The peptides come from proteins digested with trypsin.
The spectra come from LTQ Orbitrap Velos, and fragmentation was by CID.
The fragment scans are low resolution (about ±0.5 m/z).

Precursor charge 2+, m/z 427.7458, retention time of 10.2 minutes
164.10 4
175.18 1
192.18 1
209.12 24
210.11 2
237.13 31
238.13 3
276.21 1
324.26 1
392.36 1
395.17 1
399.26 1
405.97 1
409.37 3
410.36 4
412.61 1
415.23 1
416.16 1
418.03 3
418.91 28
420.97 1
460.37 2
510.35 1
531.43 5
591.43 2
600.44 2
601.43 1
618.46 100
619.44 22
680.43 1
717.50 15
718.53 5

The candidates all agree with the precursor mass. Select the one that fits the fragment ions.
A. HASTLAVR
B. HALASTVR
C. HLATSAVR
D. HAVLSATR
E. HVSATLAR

Answer: E
The b and y ion matches total 5 for A, 4 for B, 4 for C, 6 for D and 9 for E.

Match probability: 0.99
Matched peaks: 531.43 y5, 618.46 y6 +S, 717.50 y7 +V, 237.13 b2 +HV, 209.12 a2, 418.91 prec-18^2+, 619.44 y6 isotope, 718.53 y7 isotope